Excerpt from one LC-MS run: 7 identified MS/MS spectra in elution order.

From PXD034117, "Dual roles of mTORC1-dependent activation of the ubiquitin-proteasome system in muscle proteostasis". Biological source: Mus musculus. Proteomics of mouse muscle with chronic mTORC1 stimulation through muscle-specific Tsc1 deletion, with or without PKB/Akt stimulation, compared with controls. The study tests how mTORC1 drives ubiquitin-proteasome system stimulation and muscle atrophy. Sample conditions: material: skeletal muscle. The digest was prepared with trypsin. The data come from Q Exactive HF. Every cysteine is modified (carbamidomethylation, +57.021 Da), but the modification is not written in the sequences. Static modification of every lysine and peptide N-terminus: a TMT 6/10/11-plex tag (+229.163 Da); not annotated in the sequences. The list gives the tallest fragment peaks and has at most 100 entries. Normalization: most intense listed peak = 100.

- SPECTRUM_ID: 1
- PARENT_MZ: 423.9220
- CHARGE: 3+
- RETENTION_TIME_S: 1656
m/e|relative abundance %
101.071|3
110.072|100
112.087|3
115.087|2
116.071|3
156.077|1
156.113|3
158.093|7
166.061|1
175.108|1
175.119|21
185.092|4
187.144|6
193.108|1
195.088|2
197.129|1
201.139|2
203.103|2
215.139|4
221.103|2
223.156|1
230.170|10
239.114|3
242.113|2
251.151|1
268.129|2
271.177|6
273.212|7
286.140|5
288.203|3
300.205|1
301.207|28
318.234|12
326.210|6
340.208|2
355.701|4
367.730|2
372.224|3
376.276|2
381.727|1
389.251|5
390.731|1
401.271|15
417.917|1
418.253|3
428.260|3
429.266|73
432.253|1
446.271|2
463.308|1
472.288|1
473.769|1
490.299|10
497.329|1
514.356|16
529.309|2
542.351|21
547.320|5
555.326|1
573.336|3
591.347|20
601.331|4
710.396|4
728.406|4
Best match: AQLHTTTLR
Chance of being right: 99%
Alternative assignments: none in contention
Chemical formula: C52[13C]4H97N16[15N]O16 | Calculated mass: 1268.7404 Da | Precursor error: +3.0 ppm | Neutral mass: 1268.744 Da
What each peak is: y1 at 175.12; y2 at 288.20; y3 at 389.25; y4 at 490.30; y5 at 591.35; y6 at 728.41; b1 at 301.21; b2 at 429.27; b3 at 542.35; b4(2+) at 340.21; b5(2+) at 390.73; y1-NH3 at 158.09; y2-NH3 at 271.18; y3-NH3 at 372.22; y4-H2O at 472.29; y5-H2O at 573.34; y6-H2O at 710.40; y6-H2O(2+) at 355.70; b5-H2O(2+) at 381.73; b6-H2O(2+) at 432.25; a1 at 273.21; a2 at 401.27; a3 at 514.36; precursor-H2O(3+) at 417.92; internal TT-CO at 175.11; internal TT-H2O at 185.09; internal TL-CO at 187.14; internal TL-H2O at 197.13; internal TT at 203.10; internal TL at 215.14; internal HT-H2O at 221.10; internal LH-CO at 223.16; internal HT at 239.11; internal LH at 251.15; immonium Q at 101.07; immonium H at 110.07; immonium R-NH3 at 112.09; whole tag at 230.17

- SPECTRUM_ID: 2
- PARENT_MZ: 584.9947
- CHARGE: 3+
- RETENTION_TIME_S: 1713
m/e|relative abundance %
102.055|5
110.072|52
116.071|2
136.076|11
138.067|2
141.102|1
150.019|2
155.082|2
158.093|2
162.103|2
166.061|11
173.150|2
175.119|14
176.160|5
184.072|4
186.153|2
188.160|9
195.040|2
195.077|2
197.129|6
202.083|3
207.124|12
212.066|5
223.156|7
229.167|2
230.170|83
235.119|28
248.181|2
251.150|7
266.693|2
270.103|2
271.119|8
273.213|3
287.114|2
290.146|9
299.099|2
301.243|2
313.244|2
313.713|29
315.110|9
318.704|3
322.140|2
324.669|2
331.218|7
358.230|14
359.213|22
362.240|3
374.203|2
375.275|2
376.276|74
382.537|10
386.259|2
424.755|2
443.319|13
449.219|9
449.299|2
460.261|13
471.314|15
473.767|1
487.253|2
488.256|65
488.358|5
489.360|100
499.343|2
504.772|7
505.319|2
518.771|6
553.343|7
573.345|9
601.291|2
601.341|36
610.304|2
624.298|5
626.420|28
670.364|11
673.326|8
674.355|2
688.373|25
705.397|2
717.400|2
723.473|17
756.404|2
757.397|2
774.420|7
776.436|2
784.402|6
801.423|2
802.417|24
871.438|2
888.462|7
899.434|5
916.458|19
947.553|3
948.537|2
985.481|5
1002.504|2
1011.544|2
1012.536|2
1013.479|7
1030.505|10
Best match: EEISNNNPHLK
Chance of being right: 99%
Alternative assignments: none in contention
Chemical formula: C70[13C]8H127N19[15N]2O24 | Calculated mass: 1751.9572 Da | Precursor error: +2.9 ppm | Neutral mass: 1751.962 Da
What each peak is: y1 at 376.28; y2 at 489.36; y3 at 626.42; y3(2+) at 313.71; y4 at 723.47; y4(2+) at 362.24; b1 at 359.21; b2 at 488.26; b3 at 601.34; b4 at 688.37; b5 at 802.42; b6 at 916.46; b7 at 1030.51; b4-H2O at 670.36; b5-H2O at 784.40; b6-NH3 at 899.43; b7-NH3 at 1013.48; b9-NH3(2+) at 624.30; a1 at 331.22; a2 at 460.26; a3 at 573.35; a5 at 774.42; a6 at 888.46; a7 at 1002.50; internal SN-H2O at 184.07; internal SN at 202.08; internal PH-CO at 207.12; internal HL-CO at 223.16; internal PH at 235.12; internal HL at 251.15; immonium E at 102.06; immonium H at 110.07; whole tag at 230.17

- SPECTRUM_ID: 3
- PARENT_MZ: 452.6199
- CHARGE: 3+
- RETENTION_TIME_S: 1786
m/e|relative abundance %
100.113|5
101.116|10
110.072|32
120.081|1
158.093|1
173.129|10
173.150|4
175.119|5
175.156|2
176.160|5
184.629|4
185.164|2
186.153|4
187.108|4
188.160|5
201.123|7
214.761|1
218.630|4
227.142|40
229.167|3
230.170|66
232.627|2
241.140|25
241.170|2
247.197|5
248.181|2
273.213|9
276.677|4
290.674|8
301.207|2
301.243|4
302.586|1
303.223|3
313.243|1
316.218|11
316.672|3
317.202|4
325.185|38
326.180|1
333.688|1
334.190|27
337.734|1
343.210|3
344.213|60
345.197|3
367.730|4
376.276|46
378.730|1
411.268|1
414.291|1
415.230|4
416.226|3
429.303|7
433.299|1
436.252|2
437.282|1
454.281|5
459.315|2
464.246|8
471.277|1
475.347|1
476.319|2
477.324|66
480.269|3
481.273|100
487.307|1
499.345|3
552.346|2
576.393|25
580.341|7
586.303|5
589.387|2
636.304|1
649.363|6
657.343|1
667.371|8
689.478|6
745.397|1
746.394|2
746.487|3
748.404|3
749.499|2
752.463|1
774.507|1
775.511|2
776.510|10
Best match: NHVSLVTK
Chance of being right: 99%
Alternative assignments: none in contention
Chemical formula: C55[13C]8H108N14[15N]2O16 | Calculated mass: 1354.8338 Da | Precursor error: +3.0 ppm | Neutral mass: 1354.838 Da
What each peak is: y1 at 376.28; y2 at 477.32; y3 at 576.39; y4 at 689.48; y5 at 776.51; b1 at 344.21; b2 at 481.27; b2(2+) at 241.14; b3 at 580.34; b3(2+) at 290.67; b4 at 667.37; b4(2+) at 334.19; y2-H2O at 459.32; b2-NH3 at 464.25; b2-NH3(2+) at 232.63; b4-H2O at 649.36; b4-H2O(2+) at 325.19; a1 at 316.22; a3 at 552.35; internal SL-CO at 173.13; internal VS at 187.11; internal SL at 201.12; immonium H at 110.07; whole tag at 230.17

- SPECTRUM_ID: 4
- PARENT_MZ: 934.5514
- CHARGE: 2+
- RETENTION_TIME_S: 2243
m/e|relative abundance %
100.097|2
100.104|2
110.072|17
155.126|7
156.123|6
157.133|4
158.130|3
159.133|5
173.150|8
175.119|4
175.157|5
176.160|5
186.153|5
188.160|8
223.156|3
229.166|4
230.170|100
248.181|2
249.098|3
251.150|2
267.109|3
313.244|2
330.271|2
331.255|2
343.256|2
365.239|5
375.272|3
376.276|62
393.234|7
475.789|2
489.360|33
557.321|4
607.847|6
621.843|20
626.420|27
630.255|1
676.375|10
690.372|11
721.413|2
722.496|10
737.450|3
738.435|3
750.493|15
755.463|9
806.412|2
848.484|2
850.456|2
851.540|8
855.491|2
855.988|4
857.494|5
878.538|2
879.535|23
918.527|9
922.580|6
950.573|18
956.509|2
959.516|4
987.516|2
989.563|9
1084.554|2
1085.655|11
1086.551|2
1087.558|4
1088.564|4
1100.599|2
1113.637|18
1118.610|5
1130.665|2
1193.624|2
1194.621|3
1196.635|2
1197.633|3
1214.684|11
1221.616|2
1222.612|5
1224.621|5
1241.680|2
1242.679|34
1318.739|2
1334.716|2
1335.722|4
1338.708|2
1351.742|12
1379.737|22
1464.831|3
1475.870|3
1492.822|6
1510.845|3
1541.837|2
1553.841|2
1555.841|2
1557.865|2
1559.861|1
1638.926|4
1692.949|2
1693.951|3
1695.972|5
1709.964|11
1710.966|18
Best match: YKEAYEHIK
Chance of being right: 99%
Alternative assignments: none in contention
Chemical formula: C79[13C]12H141N16[15N]3O22 | Calculated mass: 1867.0812 Da | Precursor error: +3.8 ppm | Neutral mass: 1867.088 Da
What each peak is: y1 at 376.28; y2 at 489.36; y3 at 626.42; y4 at 755.46; y5 at 918.53; y6 at 989.56; y7 at 1118.61; y8 at 1475.87; y8(2+) at 738.44; b1 at 393.23; b2 at 750.49; b3 at 879.54; b4 at 950.57; b4(2+) at 475.79; b5 at 1113.64; b5(2+) at 557.32; b6 at 1242.68; b6(2+) at 621.84; b7 at 1379.74; b7(2+) at 690.37; b8 at 1492.82; y4-H2O at 737.45; y7-H2O at 1100.60; a1 at 365.24; a2 at 722.50; a3 at 851.54; a4 at 922.58; a6 at 1214.68; a7 at 1351.74; a8 at 1464.83; internal HI-CO at 223.16; internal EH-H2O at 249.10; internal HI at 251.15; internal EH at 267.11; internal KEAY at 721.41; immonium H at 110.07; whole tag at 230.17

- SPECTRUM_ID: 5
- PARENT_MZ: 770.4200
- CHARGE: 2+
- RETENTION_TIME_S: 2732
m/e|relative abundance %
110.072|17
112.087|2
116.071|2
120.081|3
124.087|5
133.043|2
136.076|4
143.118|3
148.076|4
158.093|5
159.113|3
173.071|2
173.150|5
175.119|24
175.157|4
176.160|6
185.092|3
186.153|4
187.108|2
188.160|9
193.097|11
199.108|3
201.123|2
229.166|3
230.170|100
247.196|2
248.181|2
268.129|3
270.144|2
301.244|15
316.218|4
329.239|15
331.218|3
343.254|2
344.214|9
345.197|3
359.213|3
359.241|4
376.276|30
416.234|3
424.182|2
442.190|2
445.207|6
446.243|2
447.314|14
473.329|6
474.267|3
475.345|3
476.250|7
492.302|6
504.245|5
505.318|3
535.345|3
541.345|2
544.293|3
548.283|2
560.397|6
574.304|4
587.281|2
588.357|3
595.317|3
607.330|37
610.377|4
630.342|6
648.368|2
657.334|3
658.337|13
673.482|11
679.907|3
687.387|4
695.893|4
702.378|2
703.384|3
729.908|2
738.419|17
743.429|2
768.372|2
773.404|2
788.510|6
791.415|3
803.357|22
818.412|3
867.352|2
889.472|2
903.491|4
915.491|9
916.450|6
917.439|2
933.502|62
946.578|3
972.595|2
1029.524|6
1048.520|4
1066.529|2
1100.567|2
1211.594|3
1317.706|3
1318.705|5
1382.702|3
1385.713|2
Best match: VYDPSTSSLSVR
Chance of being right: 99%
Alternative assignments: none in contention
Chemical formula: C64[13C]4H111N16[15N]O23 | Calculated mass: 1538.8143 Da | Precursor error: +7.2 ppm | Neutral mass: 1538.825 Da
What each peak is: y1 at 175.12; y6 at 648.37; y9 at 933.50; y10 at 1048.52; y11 at 1211.59; b1 at 329.24; b2 at 492.30; b3 at 607.33; b5 at 791.42; b8 at 1066.53; y1-NH3 at 158.09; y9-H2O at 915.49; b5-H2O at 773.40; a1 at 301.24; immonium R-NH3 at 112.09; immonium Y at 136.08; whole tag at 230.17

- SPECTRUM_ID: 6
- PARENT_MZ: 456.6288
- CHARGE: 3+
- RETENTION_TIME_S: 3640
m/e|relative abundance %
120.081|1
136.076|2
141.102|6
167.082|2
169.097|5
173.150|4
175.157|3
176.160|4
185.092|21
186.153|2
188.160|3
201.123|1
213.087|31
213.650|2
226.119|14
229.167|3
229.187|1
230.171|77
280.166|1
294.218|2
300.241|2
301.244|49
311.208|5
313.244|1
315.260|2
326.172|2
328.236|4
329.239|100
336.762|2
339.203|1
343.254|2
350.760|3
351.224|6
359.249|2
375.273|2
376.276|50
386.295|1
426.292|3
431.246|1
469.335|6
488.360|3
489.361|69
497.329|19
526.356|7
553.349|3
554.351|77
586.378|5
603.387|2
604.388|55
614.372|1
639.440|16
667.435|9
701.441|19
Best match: VPAGLPDLK
Chance of being right: 99%
Alternative assignments: none in contention
Chemical formula: C58[13C]8H112N12[15N]2O16 | Calculated mass: 1366.8590 Da | Precursor error: +4.1 ppm | Neutral mass: 1366.865 Da
What each peak is: y1 at 376.28; y2 at 489.36; y3 at 604.39; y4 at 701.44; y4(2+) at 351.22; b1 at 329.24; b2 at 426.29; b3 at 497.33; b4 at 554.35; b5 at 667.44; y1-NH3 at 359.25; y3-H2O at 586.38; a1 at 301.24; a3 at 469.34; a4 at 526.36; a5 at 639.44; internal PA-CO at 141.10; internal PA at 169.10; internal PD-CO at 185.09; internal PD at 213.09; internal PAG at 226.12; internal LPD at 326.17; internal PAGL at 339.20; whole tag at 230.17

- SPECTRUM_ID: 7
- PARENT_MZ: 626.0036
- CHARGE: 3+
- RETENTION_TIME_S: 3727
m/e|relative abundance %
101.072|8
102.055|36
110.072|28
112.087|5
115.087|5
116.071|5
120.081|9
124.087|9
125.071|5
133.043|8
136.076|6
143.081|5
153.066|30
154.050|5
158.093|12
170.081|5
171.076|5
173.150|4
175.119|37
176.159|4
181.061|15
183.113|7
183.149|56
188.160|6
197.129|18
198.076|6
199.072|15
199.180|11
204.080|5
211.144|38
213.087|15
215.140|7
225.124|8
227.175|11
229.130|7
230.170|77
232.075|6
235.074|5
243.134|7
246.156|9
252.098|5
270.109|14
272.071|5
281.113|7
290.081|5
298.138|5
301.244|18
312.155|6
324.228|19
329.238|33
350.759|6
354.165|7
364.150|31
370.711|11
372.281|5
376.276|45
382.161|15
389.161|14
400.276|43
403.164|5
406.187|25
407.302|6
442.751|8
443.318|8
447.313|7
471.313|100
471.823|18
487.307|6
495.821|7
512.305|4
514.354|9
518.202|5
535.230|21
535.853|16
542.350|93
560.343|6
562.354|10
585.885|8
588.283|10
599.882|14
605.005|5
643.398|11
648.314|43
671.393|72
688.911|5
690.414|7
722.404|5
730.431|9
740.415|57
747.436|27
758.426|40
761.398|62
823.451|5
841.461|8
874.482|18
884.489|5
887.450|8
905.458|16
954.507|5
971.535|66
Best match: VAAAESM[Oxidation]PLLLECAR
Chance of being right: 99%
Alternative assignments: none in contention
Chemical formula: C77[13C]4H139N20[15N]O25S2 | Calculated mass: 1874.9797 Da | Precursor error: +4.9 ppm | Neutral mass: 1874.989 Da
What each peak is: y1 at 175.12; y2 at 246.16; y3 at 406.19; y4 at 535.23; y5 at 648.31; y6 at 761.40; y7 at 874.48; y8 at 971.54; b1 at 329.24; b2 at 400.28; b3 at 471.31; b4 at 542.35; b5 at 671.39; b6 at 758.43; b7 at 905.46; y1-NH3 at 158.09; y2-NH3 at 229.13; y3-NH3 at 389.16; y4-NH3 at 518.20; y8-NH3 at 954.51; b6-H2O at 740.42; b7-CH4SO at 841.46; b7-H2O at 887.45; a1 at 301.24; a2 at 372.28; a3 at 443.32; a4 at 514.35; a5 at 643.40; a6 at 730.43; internal AA-CO at 115.09; internal AA at 143.08; internal PL-CO at 183.15; internal LL-CO at 199.18; internal CA-CO at 204.08; internal PL at 211.14; internal LE-CO at 215.14; internal LE-H2O at 225.12; internal LL at 227.18; internal CA at 232.08; internal SM[Oxidation] at 235.07; internal LE at 243.13; internal EC-H2O at 272.07; internal EC at 290.08; internal PLL at 324.23; internal LEC at 403.16; immonium E at 102.06; immonium R-NH3 at 112.09; immonium C(cam) at 133.04; whole tag at 230.17